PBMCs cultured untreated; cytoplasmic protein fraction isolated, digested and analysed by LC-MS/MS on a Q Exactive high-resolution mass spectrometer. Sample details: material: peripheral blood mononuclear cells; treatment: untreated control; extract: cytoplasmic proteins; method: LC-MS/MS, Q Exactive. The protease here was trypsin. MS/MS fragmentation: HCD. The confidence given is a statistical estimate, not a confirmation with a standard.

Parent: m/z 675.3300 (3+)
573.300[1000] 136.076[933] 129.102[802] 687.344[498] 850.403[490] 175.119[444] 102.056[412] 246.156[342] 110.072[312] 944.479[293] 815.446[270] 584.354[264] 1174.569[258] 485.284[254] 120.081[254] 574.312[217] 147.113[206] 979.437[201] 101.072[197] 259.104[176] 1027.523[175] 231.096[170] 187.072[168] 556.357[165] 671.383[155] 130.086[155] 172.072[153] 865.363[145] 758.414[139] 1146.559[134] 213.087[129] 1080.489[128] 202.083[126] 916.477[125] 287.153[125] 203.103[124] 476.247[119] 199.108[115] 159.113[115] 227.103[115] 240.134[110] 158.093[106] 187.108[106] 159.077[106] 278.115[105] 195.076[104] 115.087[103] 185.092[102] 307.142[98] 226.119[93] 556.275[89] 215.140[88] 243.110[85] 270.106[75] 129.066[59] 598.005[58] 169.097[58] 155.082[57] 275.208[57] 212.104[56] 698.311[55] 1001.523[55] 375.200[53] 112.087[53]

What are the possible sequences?
- RISQVSSGETEYNPTEAR, probability 0.99

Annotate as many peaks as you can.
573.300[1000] [y5] 136.076[933] [imm. Y] 129.102[802] [none] 687.344[498] [y6] 850.403[490] [y7] 175.119[444] [y1] 102.056[412] [imm. E] 246.156[342] [y2] 110.072[312] [none] 944.479[293] [b9] 815.446[270] [b8] 584.354[264] [b5] 1174.569[258] [b11] 485.284[254] [b4] 120.081[254] [none] 574.312[217] [none] 147.113[206] [none] 979.437[201] [y8] 101.072[197] [imm. Q] 259.104[176] [none] 1027.523[175] [b10-H2O] 231.096[170] [int(ET)] 187.072[168] [int(GE)] 556.357[165] [a5] 671.383[155] [b6] 130.086[155] [none] 172.072[153] [none] 865.363[145] [none] 758.414[139] [b7] 1146.559[134] [none] 213.087[129] [int(ET-H2O)] 1080.489[128] [y9] 202.083[126] [none] 916.477[125] [none] 287.153[125] [y5++] 203.103[124] [int(ET-CO)] 476.247[119] [y4] 199.108[115] [int(PT)] 159.113[115] [int(VS-CO)] 227.103[115] [none] 240.134[110] [none] 158.093[106] [y1-NH3] 187.108[106] [int(VS)] 159.077[106] [int(GE-CO)] 278.115[105] [int(YN)] 195.076[104] [none] 115.087[103] [none] 185.092[102] [none] 307.142[98] [none] 226.119[93] [none] 556.275[89] [y5-NH3] 215.140[88] [none] 243.110[85] [none] 270.106[75] [none] 129.066[59] [none] 598.005[58] [none] 169.097[58] [int(VS-H2O)] 155.082[57] [none] 275.208[57] [none] 212.104[56] [int(NP)] 698.311[55] [none] 1001.523[55] [none] 375.200[53] [y3] 112.087[53] [imm. R-NH3]

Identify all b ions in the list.
b4, b5, b6, b7, b8, b9 and b11.

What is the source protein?
Neurobeachin-like protein 2 (NBEAL2, Q6ZNJ1), residues 2737 to 2754.